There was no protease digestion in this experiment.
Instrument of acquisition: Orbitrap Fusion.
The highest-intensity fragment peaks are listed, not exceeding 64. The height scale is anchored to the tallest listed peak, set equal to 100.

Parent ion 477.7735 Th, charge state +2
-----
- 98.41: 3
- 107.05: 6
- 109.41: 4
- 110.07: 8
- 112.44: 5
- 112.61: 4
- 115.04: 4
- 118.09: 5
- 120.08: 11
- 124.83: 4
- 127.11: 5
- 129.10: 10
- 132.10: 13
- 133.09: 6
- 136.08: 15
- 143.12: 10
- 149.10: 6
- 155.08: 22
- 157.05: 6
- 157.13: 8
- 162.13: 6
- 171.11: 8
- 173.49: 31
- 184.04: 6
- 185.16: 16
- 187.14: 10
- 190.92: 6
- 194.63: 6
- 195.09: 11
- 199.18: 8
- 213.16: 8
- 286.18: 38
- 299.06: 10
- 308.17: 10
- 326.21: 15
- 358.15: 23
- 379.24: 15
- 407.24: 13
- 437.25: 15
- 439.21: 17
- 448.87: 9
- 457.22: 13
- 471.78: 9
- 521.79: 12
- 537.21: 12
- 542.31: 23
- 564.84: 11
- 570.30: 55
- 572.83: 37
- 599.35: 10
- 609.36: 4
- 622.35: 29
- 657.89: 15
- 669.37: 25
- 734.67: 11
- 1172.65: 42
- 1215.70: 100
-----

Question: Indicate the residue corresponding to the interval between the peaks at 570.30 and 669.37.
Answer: With a residue mass of 99.07, valine (V) matches the gap of 99.07.

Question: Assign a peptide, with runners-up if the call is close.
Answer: VLGHYVPGI
Certainty: fairly high

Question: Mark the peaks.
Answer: 110.07 (Imm-H), 132.10 (y(1)), 136.08 (Imm-Y), 171.11 (y(2)-H2O), 185.16 (a(2)), 213.16 (b(2)), 286.18 (y(3)), 308.17 (int LGH), 358.15 (int GHY), 379.24 (a(4)), 407.24 (b(4)), 457.22 (int GHYV), 542.31 (a(5)), 570.30 (b(5)), 669.37 (b(6))